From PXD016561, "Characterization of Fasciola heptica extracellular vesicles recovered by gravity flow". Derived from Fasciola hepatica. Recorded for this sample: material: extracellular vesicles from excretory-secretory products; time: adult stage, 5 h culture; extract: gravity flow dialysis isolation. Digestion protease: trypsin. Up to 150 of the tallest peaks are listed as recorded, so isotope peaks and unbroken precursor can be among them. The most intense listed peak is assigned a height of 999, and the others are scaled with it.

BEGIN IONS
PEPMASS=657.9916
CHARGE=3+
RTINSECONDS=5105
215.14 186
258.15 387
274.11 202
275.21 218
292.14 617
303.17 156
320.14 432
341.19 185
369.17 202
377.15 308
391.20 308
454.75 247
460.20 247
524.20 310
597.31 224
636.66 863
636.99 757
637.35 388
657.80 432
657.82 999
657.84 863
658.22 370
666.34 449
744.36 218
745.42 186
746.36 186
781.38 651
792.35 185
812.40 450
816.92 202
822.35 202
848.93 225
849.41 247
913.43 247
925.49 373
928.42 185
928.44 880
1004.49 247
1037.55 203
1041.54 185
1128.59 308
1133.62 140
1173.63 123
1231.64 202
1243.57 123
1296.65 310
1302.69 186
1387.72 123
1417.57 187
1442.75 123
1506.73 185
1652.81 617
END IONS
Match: (-17.03)-QAHGM(+15.99)ANILEDRFTLEK
ID confidence: 0.90
Could also be: none found
Chemical formula: C85H134N24O28S
Calculated monoisotopic mass: 1970.9520 Da
Error: +0.5 ppm
Explained intensity: 30%
Bonds covered: 8 of 16
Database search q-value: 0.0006
Residues the ladder does not order: Q1-H3, M5-I8, L9-E10, D11-R12, F13-T14
Assigned peaks:
- y5, 637.35
- y7^2, 454.75
- y14, 1652.81
- b3, 320.14
- b4, 377.15
- b8, 822.35
- b14^2, 792.35
- b15^2, 848.93
- b16^2, 913.43
- a3, 292.14
- prec-64^3, 636.66
- prec-64^3 M+1, 636.99